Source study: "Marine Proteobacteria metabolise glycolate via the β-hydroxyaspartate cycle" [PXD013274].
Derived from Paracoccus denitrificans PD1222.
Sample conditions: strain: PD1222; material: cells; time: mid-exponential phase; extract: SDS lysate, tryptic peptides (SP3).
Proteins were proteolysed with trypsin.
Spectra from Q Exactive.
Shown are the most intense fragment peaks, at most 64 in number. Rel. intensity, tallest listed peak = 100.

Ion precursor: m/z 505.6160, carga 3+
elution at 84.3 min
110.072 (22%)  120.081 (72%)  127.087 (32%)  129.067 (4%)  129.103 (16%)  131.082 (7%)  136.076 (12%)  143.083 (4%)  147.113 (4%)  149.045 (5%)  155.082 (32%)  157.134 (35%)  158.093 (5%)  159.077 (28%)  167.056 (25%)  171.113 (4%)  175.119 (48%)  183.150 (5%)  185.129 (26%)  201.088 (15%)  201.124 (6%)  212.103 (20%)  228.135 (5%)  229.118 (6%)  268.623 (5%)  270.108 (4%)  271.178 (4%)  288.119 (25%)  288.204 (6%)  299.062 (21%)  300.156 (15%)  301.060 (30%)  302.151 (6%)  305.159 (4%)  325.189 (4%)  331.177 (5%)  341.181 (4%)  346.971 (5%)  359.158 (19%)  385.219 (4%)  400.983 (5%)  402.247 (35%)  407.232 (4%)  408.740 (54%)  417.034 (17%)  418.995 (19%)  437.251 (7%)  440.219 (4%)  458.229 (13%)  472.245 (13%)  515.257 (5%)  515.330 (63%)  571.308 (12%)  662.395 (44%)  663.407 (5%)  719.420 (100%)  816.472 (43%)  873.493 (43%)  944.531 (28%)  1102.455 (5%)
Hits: {"IASAEVAGPGFLNLR": 0.98}
Mods: none
Elemental formula: C68H111N19O20
Monoisotopic mass: 1513.8253 Da
Bond coverage: 11 of 14
From protein: Arginine--tRNA ligase (argS, A1B373)
Organism: Paracoccus denitrificans
Order not fixed by the main ion series: I1-A2, S3-E5
Matched peaks:
mz,ion
120.081,imm. F
127.087,internal GP-CO
129.067,internal AG
131.082,internal AS-CO
155.082,internal GP
157.134,a2
158.093,y1-NH3
159.077,internal AS
171.113,internal VA
175.119,y1
185.129,b2
201.088,internal AE
201.124,internal EV-CO
212.103,internal GPG
228.135,internal LN
229.118,internal EV
270.108,internal SAE-H2O
271.178,y2-NH3
288.119,internal SAE
288.204,y2
300.156,internal AEV
302.151,internal PGF
325.189,b4-H2O
359.158,internal ASAE
385.219,y3-NH3
402.247,y3
408.740,y7++
437.251,y8++
472.245,b5
515.330,y4
571.308,b6
662.395,y5
719.420,y6
816.472,y7
873.493,y8
944.531,y9